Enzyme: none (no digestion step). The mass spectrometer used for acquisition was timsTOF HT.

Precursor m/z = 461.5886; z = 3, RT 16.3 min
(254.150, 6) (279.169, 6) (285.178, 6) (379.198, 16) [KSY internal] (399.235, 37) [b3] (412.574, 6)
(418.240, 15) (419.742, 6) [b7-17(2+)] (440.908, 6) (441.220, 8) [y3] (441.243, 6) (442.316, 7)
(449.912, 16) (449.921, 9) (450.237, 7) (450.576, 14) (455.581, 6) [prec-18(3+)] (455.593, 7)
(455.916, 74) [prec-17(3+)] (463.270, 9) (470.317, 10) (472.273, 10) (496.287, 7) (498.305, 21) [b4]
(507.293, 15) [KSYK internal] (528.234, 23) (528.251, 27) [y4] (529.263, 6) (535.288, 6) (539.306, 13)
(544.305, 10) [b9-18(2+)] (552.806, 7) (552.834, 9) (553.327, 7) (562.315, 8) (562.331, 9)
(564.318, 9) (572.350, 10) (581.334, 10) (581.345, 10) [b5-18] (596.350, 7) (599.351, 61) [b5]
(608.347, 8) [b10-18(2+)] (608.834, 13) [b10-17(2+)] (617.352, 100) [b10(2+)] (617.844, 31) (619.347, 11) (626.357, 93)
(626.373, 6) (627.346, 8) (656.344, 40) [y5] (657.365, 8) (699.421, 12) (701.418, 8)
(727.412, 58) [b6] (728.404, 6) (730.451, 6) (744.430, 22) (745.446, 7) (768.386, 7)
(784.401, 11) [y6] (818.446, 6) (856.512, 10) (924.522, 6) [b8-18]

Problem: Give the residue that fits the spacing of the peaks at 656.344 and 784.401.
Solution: Taking the difference yields 128.057, in agreement with glutamine (Q), residue mass 128.059.

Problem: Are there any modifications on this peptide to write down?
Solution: Yes, specifically acetylation on the N-terminus.

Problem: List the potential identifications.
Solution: {"(+42.01)-SIRVTQKSYKM": "99%"}